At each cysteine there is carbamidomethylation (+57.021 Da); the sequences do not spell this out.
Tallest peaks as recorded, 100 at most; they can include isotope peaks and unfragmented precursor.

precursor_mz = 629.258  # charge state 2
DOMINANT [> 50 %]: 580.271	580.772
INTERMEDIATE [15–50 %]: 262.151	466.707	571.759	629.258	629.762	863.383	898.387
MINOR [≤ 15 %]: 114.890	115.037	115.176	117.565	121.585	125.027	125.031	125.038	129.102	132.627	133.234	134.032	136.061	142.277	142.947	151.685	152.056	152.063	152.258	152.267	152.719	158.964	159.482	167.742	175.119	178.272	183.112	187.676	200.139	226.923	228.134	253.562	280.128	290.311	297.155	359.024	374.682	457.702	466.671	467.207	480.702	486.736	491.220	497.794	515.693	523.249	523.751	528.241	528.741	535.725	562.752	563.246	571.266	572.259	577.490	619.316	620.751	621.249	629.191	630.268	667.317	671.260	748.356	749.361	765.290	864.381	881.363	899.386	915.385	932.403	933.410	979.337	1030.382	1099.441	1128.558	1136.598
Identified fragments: 175.119 y1; 262.151 y2; 491.220 y4; 619.316 y5; 748.356 y6; 374.682 y6^2; 863.383 y7; 1030.382 y8; 515.693 y8^2; 228.134 b2; 932.403 y8-H3PO4; 466.707 y8-H3PO4^2; 523.249 y9-H3PO4^2; 297.155 b3-H3PO4; 898.387 b8-H3PO4; 979.337 b8-NH3; 200.139 a2; 580.271 precursor-H3PO4^2; 629.258 precursor^2; 467.207 y8-H3PO4^2+i; 523.751 y9-H3PO4^2+i; 580.772 precursor-H3PO4^2+i; 629.762 precursor^2+i; 630.268 precursor^2+2i; 749.361 y6+i; 864.381 y7+i; 899.386 b8-H3PO4+i; 933.410 y8-H3PO4+i
First choice: NLS[+79.9663]DEKNDSR
Posterior probability: 0.99
Elemental formula: C45H77N16O24P; Monoisotopic mass: 1256.5034 Da; Bonds covered: 7 of 9; Residues whose order the peaks leave open: N1-L2, N7-D8

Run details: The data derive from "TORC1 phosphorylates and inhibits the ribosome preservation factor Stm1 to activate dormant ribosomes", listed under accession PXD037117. Species listed for the study: Saccharomyces cerevisiae and Homo sapiens. Sample details: extract: phosphopeptides (Fe(III)-IMAC enrichment). Spectra from Orbitrap Fusion Lumos.